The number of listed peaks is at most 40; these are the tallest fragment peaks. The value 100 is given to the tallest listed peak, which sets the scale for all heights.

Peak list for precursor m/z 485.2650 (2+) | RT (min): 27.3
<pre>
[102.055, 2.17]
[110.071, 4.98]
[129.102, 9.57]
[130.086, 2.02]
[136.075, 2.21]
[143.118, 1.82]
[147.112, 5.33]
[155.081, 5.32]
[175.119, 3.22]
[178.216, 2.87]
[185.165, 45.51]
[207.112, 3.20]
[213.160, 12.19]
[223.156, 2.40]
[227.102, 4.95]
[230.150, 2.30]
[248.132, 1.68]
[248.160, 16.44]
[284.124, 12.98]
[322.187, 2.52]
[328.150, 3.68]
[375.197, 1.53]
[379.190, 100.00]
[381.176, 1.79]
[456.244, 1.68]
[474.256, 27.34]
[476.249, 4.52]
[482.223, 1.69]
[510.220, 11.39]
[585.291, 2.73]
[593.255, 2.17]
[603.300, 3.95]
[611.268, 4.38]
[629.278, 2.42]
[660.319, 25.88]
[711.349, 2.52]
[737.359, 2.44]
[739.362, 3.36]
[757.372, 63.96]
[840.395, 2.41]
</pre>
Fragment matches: 102.055: imm(E) | 129.102: y(1)-H2O | 130.086: y(1)-NH3 | 147.112: y(1) | 155.081: PG internal | 185.165: a(2) | 213.160: b(2) | 227.102: EP internal | 230.150: y(2)-H2O | 248.160: y(2) | 284.124: PGE internal | 328.150: PET internal | 379.190: y(7) 2+ | 381.176: PGEP internal | 456.244: y(4)-H2O | 474.256: y(4) | 510.220: PGEPE internal | 585.291: y(5)-H2O | 603.300: y(5) | 611.268: PGEPET internal | 660.319: y(6) | 739.362: y(7)-H2O | 757.372: y(7)
Likeliest peptide: LVPGEPETK
Certainty: very high
Other contenders: none found
PTMs: none | Molecular formula: C43H72N10O15 | Mass error: -2.5 ppm | Share of listed intensity explained: 89% | Backbone bonds with an ion: 6 of 8 | Source protein: Sushi domain-containing protein 5 (SUSD5, O60279) | Order taken from the database: L1-V2, P6-E7

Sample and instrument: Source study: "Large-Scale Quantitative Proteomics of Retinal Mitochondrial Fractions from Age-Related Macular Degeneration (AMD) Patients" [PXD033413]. Sample: Homo sapiens. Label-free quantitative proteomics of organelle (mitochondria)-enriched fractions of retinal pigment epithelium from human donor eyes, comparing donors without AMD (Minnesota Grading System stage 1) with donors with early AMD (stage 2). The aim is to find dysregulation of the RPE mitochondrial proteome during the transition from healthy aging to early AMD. Enzyme used for proteolysis: trypsin. The data come from Orbitrap Fusion Lumos.